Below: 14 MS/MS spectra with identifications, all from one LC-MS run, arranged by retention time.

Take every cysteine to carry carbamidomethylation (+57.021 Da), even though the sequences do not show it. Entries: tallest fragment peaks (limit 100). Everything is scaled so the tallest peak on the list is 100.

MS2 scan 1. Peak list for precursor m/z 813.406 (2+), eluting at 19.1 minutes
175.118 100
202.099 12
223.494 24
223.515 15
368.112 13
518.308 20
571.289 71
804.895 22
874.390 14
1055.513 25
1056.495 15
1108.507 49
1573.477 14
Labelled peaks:
175.118 y1
571.289 y5
874.390 y8
1108.507 y10
518.308 b4
1055.513 b9
804.895 precursor-NH3 2+
ID: LTFRPHSTDSATHR
Confidence in the match: 90%
Modifications: none | Formula: C69H108N24O22 | Protein match: RNA polymerase-associated protein LEO1 (Leo1, Q5XJE5) | Order not fixed by the main ion series: L1-R4, P5-H6, S7-D9, S10-H13

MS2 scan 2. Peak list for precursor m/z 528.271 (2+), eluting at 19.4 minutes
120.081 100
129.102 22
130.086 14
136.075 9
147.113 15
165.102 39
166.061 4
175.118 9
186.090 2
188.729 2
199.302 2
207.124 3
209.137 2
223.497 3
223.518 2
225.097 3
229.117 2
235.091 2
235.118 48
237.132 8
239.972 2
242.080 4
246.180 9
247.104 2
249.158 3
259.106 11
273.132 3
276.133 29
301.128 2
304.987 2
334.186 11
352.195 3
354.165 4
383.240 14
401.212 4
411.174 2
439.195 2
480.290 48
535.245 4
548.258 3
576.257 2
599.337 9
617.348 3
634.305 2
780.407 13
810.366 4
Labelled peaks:
147.113 y1
246.180 y2
383.240 y3
480.290 y4
617.348 y5
780.407 y6
276.133 b2
439.195 b3
576.257 b4
810.366 b6
129.102 y1-H2O
130.086 y1-NH3
259.106 b2-NH3
548.258 a4
207.124 int(HP-CO)
209.137 int(HV-CO)
235.118 int(HP)
237.132 int(HV)
273.132 int(YH-CO)
301.128 int(YH)
334.186 int(PHV)
120.081 imm. F
136.075 imm. Y
ID: FQYHPHVK
Confidence in the match: 99%
Modifications: none | Formula: C51H70N14O11 | Protein match: DDB1- and CUL4-associated factor 13 (Dcaf13, Q6PAC3) | Order not fixed by the main ion series: F1-Q2

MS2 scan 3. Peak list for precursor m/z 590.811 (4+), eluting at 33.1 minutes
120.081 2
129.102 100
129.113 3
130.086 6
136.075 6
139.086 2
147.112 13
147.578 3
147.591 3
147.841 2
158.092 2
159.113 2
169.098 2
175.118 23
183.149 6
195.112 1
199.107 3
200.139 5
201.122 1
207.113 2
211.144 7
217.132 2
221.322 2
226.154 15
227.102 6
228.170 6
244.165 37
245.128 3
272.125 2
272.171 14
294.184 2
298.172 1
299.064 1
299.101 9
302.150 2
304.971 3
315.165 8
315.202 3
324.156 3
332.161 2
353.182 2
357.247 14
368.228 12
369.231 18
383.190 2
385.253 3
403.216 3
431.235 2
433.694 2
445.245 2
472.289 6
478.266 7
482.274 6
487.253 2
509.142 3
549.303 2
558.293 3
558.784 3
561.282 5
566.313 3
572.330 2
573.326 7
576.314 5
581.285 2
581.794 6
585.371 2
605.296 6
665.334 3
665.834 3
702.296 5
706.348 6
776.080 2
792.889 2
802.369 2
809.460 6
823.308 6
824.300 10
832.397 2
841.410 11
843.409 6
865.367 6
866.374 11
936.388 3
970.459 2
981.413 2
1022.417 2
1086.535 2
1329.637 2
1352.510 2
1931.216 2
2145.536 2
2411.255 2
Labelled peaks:
175.118 y1
431.235 y4
605.296 y6
706.348 y7
843.409 y8
1329.637 y12
665.334 y12 2+
792.889 y15 2+
841.410 y16 2+
561.282 y16 3+
228.170 b2
158.092 y1-NH3
832.397 y16-H2O 2+
211.144 b2-NH3
120.081 imm. F
129.113 imm. R
665.834 y12 2+ isotope
ID: VKPKPEPPASPFLEHTSSGQAR
Confidence in the match: 90%
Modifications: none | Formula: C105H166N30O32 | Protein match: Protoheme IX farnesyltransferase, mitochondrial (Cox10, Q8CFY5) | Order not fixed by the main ion series: V1-K2, P3-E6, P8-S10, P11-E14, G19-A21

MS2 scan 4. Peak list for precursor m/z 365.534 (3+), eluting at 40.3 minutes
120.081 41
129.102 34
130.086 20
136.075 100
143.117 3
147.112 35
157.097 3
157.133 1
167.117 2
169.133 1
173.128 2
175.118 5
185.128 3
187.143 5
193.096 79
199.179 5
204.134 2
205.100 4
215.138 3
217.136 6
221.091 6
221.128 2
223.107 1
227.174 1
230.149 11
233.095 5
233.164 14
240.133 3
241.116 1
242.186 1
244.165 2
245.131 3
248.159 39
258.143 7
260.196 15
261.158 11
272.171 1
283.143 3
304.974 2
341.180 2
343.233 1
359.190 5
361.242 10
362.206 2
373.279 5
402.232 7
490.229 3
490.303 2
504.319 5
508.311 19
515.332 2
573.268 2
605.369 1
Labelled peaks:
147.112 y1
260.196 y2
373.279 y3
187.143 y3 2+
504.319 y4
605.369 y5
258.143 b2
359.190 b3
490.229 b4
129.102 y1-H2O
130.086 y1-NH3
242.186 y2-H2O
240.133 b2-H2O
241.116 b2-NH3
341.180 b3-H2O
573.268 b5-H2O
230.149 a2
ID: KETMTMILK
Confidence in the match: 99%
Modifications: none | Formula: C47H87N11O14S2 | Protein match: Ribosomal protein S6 kinase alpha-3 (Rps6ka3, P18654) | Order not fixed by the main ion series: K1-E2

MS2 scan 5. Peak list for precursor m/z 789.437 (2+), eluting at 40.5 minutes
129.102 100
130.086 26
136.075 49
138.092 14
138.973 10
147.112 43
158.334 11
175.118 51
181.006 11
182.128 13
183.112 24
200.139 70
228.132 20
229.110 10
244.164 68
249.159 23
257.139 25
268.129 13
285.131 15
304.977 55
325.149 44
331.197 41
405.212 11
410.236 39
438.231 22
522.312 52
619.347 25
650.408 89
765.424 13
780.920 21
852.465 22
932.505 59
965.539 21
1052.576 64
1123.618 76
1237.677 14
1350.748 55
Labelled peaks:
175.118 y1
522.312 y4
650.408 y5
765.424 y6
852.465 y7
965.539 y8
1052.576 y9
1123.618 y10
1350.748 y13
228.132 b2
268.129 b3-NH3
325.149 b4-NH3
438.231 b5-NH3
200.139 a2
780.920 precursor-NH3 2+
ID: QVGGLASLSDKPHLR
Confidence in the match: 99%
Modifications: none | Formula: C68H116N22O21 | Protein match: Centrosomal protein 43 (Cep43, Q66JX5) | Order not fixed by the main ion series: Q1-V2, G3-L5, P12-L14

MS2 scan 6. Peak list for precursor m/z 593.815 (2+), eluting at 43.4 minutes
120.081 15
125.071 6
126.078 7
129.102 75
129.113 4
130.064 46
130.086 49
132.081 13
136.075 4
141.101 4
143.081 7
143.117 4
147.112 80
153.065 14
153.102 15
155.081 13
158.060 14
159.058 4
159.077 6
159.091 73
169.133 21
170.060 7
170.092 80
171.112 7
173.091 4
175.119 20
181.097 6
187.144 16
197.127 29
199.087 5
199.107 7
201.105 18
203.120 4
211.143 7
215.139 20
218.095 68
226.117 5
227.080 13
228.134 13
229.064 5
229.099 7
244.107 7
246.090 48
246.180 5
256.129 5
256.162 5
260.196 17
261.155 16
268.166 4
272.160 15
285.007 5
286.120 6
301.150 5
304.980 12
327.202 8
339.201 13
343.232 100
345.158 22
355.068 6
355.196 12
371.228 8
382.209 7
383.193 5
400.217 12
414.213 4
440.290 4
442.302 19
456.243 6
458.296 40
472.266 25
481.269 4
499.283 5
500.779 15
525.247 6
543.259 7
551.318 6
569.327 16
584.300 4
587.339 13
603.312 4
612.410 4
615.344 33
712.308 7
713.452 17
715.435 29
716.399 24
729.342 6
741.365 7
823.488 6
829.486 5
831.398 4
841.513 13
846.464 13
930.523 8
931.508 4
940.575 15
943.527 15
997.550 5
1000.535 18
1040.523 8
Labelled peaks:
147.112 y1
260.196 y2
458.296 y4
587.339 y5
715.435 y6
846.464 y7
943.527 y8
472.266 y8 2+
1000.535 y9
500.779 y9 2+
244.107 b2
729.342 b6
1040.523 b9
129.102 y1-H2O
130.086 y1-NH3
343.232 y3-H2O
440.290 y4-H2O
569.327 y5-H2O
712.308 b6-NH3
286.120 int(GPM)
355.196 int(KEP)
414.213 int(GPMK)
456.243 int(KEPT)
159.091 imm. W
ID: WGPMKEPTIK
Confidence in the match: 99%
Modifications: none | Formula: C55H87N13O14S | Protein match: Mitogen-activated protein kinase kinase kinase 15 (Map3k15, A2AQW0) | Order not fixed by the main ion series: P7-T8
Probably co-isolated: NMVQTAVVPVK, charge 2, m/z 593.33; its peaks: b2 246.090, y2 246.180, b3 345.158, y4 442.302, y6 612.410, y7 713.452, y8 841.513, y9 940.575

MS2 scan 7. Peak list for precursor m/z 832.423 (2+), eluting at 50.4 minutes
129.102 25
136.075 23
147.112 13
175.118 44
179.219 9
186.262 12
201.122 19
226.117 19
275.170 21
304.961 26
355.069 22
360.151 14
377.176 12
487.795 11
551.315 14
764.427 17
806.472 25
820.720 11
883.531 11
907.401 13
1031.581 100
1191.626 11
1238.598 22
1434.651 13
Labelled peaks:
147.112 y1
275.170 y2
551.315 y4
764.427 y7
1031.581 y10
201.122 b2
129.102 y1-H2O
360.151 int(SGQS)
136.075 imm. Y
ID: ISGQSCPGIGGVYLQK
Confidence in the match: 90%
Modifications: only the fixed ones | Formula: C72H118N20O23S | Protein match: Rap guanine nucleotide exchange factor (GEF) 6 (Rapgef6, Q5NCJ5) | Order not fixed by the main ion series: I1-S2, G3-C6, P7-I9, G10-V12, Y13-L14

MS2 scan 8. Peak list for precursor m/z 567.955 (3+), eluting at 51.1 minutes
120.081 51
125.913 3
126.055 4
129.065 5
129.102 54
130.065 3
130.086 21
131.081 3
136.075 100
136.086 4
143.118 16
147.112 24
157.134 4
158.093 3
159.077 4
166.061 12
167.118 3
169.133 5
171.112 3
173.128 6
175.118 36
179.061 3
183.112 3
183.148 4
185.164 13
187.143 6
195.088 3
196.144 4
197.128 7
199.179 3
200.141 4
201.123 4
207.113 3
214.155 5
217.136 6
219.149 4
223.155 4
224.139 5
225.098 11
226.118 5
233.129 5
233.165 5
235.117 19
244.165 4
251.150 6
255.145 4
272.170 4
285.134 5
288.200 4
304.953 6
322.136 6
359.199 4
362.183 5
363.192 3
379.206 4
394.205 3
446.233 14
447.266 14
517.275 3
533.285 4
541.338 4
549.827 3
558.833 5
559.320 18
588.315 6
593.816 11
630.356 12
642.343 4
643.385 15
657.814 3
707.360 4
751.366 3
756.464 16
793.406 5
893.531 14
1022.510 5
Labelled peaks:
175.118 y1
272.170 y2
359.199 y3
446.233 y4
559.320 y5
630.356 y6
793.406 y7
593.816 y11 2+
642.343 y12 2+
159.077 b2
322.136 b3
158.093 y1-NH3
255.145 y2-NH3
131.081 a2
394.205 int(PPQA)
517.275 int(PPPPQ)
588.315 int(PPPPQA)
136.075 imm. Y
ID: SAYPPPPQAYALSSPR
Confidence in the match: 99%
Modifications: none | Formula: C78H116N20O23 | Protein match: AT-rich interactive domain-containing protein 1A (Arid1a, A2BH40) | Order not fixed by the main ion series: S1-A2, P6-A9

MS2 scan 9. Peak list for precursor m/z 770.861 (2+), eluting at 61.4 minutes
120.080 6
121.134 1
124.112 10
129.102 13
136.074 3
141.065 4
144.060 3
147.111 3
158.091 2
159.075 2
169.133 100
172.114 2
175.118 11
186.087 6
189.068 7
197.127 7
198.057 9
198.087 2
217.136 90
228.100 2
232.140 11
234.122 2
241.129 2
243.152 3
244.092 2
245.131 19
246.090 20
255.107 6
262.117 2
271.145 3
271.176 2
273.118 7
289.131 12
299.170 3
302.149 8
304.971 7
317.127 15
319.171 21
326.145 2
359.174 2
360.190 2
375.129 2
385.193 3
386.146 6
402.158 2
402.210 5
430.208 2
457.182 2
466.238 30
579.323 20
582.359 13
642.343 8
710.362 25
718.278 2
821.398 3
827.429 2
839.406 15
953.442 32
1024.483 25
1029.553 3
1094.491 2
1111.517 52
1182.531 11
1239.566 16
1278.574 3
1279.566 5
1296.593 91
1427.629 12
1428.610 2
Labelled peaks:
175.118 y1
232.140 y2
319.171 y3
466.238 y4
579.323 y5
710.362 y6
839.406 y7
953.442 y8
1024.483 y9
1111.517 y10
1239.566 y12
1296.593 y13
1427.629 y14
245.131 b2
302.149 b3
359.174 b4
430.208 b5
158.091 y1-NH3
821.398 y7-H2O
1094.491 y10-NH3
1278.574 y13-H2O
1279.566 y13-NH3
217.136 a2
141.065 int(AS-H2O)
159.075 int(AS)
186.087 int(AN)
189.068 int(MG)
244.092 int(NE)
246.090 int(MGG)
255.107 int(SAN-H2O)
273.118 int(SAN)
317.127 int(MGGA)
375.129 int(NEM)
402.158 int(SANE)
120.080 imm. F
ID: IMGGASANEMLFSGR
Confidence in the match: 99%
Modifications: none | Formula: C64H105N19O21S2 | Protein match: Chromodomain Y-like protein (Cdyl, Q9WTK2) | Order not fixed by the main ion series: none

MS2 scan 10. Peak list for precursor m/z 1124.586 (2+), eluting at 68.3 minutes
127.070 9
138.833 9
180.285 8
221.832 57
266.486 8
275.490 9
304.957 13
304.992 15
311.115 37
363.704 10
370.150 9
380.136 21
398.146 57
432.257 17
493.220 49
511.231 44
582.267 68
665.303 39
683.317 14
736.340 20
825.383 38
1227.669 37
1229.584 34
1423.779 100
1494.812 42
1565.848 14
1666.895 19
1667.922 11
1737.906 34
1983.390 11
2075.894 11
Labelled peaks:
432.257 y3
1227.669 y11
1423.779 y13
1494.812 y14
1565.848 y15
1666.895 y16
311.115 b2
398.146 b3
511.231 b4
582.267 b5
683.317 b6
825.383 b8
380.136 b3-H2O
493.220 b4-H2O
665.303 b6-H2O
736.340 b7-H2O
370.150 a3
ID: [Acetyl]-MHSLATAAPVPTALAQVDREK
Confidence in the match: 90%
Modifications: acetylation on the N-terminus | Formula: C97H162N28O31S | Protein match: CCR4-NOT transcription complex subunit 9 (Cnot9, Q9JKY0) | Order not fixed by the main ion series: M1-H2, P9-V10, P11-D18, R19-K21

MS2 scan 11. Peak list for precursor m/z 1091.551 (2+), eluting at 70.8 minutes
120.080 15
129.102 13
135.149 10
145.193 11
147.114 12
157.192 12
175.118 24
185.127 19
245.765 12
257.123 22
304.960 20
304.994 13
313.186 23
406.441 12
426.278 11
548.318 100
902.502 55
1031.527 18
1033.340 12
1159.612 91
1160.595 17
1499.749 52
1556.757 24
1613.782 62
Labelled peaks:
175.118 y1
548.318 y4
902.502 y8
1031.527 y9
1159.612 y11
1499.749 y14
1556.757 y15
1613.782 y16
185.127 b2
313.186 b3
257.123 int(QQ)
ID: LAQQQGGPGWGAEGPSLPLYR
Confidence in the match: 90%
Modifications: none | Formula: C98H148N28O29 | Protein match: BLOC-2 complex member HPS6 (Hps6, Q8BLY7) | Order not fixed by the main ion series: L1-A2, P8-W10, G11-A12, G14-L17, P18-Y20

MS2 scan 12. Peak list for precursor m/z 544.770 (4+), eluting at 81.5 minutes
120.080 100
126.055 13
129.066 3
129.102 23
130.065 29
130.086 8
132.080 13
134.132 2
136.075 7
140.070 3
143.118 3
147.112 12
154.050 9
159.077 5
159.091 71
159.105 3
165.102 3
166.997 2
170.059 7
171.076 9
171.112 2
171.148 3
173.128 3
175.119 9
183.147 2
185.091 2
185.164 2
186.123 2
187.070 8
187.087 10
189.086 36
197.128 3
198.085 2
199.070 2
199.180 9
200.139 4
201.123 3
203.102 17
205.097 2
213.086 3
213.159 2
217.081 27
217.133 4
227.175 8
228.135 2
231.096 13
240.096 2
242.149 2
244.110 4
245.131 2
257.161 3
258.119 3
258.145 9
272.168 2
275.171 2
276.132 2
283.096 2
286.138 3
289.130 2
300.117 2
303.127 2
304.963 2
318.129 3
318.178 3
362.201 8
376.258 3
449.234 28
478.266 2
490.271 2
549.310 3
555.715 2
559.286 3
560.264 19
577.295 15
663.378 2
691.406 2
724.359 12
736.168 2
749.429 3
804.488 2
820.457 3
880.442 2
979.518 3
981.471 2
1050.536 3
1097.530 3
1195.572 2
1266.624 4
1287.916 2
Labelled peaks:
147.112 y1
275.171 y2
362.201 y3
449.234 y4
577.295 y5
724.359 y6
981.471 y8
217.081 b2
318.129 b3
1195.572 b11
1266.624 b12
129.102 y1-H2O
130.086 y1-NH3
257.161 y2-H2O
258.145 y2-NH3
559.286 y5-H2O
560.264 y5-NH3
199.070 b2-H2O
300.117 b3-H2O
189.086 a2
143.118 int(VA-CO)
159.077 int(AS)
171.112 int(VA)
173.128 int(SL-CO)
185.164 int(LV-CO)
201.123 int(SL)
203.102 int(ET-CO)
213.086 int(ET-H2O)
213.159 int(LV)
231.096 int(ET)
242.149 int(LQ)
276.132 int(FQ)
303.127 int(QSS)
120.080 imm. F
159.091 imm. W
ID: SETEASLQHLVAWFQSSQK
Confidence in the match: 99%
Modifications: none | Formula: C96H146N26O32 | Protein match: Serine/threonine-protein kinase 31 (Stk31, Q99MW1) | Order not fixed by the main ion series: S1-E2, E4-V11

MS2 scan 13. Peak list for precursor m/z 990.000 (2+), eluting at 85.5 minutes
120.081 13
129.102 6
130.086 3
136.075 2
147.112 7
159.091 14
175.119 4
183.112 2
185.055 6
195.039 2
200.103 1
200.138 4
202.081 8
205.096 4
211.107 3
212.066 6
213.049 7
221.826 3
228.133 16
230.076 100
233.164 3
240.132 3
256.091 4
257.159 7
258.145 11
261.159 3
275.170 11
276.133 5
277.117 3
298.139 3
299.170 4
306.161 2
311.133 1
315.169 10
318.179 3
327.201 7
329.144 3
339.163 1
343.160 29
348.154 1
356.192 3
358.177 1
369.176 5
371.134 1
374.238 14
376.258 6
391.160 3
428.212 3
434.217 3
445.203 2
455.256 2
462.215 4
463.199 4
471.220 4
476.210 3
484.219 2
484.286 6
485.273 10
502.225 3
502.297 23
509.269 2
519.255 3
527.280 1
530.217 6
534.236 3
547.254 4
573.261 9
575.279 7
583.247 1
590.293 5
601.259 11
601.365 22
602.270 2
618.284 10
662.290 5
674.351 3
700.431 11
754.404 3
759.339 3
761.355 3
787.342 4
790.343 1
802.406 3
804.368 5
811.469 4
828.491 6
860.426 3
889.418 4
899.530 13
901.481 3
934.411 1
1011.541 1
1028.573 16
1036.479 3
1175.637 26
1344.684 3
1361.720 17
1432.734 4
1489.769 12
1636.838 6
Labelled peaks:
147.112 y1
275.170 y2
374.238 y3
502.297 y4
601.365 y5
700.431 y6
828.491 y7
899.530 y8
1028.573 y9
1175.637 y10
1361.720 y11
1489.769 y13
1636.838 y14
230.076 b2
343.160 b3
547.254 b5
618.284 b6
804.368 b7
129.102 y1-H2O
130.086 y1-NH3
257.159 y2-H2O
258.145 y2-NH3
484.286 y4-H2O
485.273 y4-NH3
811.469 y7-NH3
1011.541 y9-NH3
1344.684 y11-NH3
212.066 b2-H2O
213.049 b2-NH3
530.217 b5-NH3
601.259 b6-NH3
787.342 b7-NH3
934.411 b8-NH3
202.081 a2
315.169 a3
519.255 a5
590.293 a6
200.103 int(AQ)
200.138 int(NI-CO)
205.096 int(FG)
228.133 int(NI)
233.164 int(IF-CO)
261.159 int(IF)
276.133 int(FGA)
277.117 int(FE)
299.170 int(AQV)
311.133 int(EAQ-H2O)
318.179 int(IFG)
327.201 int(QVV)
329.144 int(EAQ)
348.154 int(FEA)
356.192 int(QVQ)
428.212 int(EAQV)
455.256 int(QVVQ)
462.215 int(FGAW)
463.199 int(WFE)
476.210 int(FEAQ)
534.236 int(AWFE)
120.081 imm. F
159.091 imm. W
ID: DNIFGAWFEAQVVQVQK
Confidence in the match: 99%
Modifications: none | Formula: C92H135N23O26 | Protein match: E3 ubiquitin-protein ligase UHRF1 (Uhrf1, Q8VDF2) | Order not fixed by the main ion series: D1-N2

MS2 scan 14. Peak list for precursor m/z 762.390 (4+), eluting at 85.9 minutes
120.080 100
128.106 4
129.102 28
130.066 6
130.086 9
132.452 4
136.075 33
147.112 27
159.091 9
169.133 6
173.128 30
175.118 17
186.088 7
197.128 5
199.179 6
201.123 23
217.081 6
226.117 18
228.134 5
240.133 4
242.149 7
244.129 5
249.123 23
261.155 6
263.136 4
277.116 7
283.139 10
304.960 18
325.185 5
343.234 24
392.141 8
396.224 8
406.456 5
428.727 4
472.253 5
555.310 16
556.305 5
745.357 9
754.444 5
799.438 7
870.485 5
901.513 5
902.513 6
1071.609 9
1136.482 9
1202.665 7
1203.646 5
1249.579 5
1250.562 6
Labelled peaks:
147.112 y1
343.234 y3
555.310 y5
754.444 y7
901.513 y8
1071.609 y10
1202.665 y11
799.438 y15 2+
277.116 b2
392.141 b3
1136.482 b9
1249.579 b10
129.102 y1-H2O
130.086 y1-NH3
249.123 a2
169.133 int(PV-CO)
173.128 int(VT-CO)
186.088 int(QG)
197.128 int(PV)
201.123 int(VT)
226.117 int(PQ)
244.129 int(KD)
283.139 int(PQG)
396.224 int(PQGI)
120.080 imm. F
159.091 imm. W
ID: FEDIKDWSDLVTPQGIMGIFAKPDPVK
Confidence in the match: 90%
Modifications: none | Formula: C141H216N32O41S | Protein match: rRNA methyltransferase 3, mitochondrial (Mrm3, Q5ND52) | Order not fixed by the main ion series: F1-E2, I4-D9, V11-T12, P13-I16, G18-I19, A21-K22, P23-D24, P25-V26

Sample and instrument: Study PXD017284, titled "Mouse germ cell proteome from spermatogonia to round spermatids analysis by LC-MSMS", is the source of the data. organism=Mus musculus. Sample details: material: male germ cells; fraction: fraction 4. Digest: trypsin. MS instrument: Q Exactive HF | fragmentation: HCD.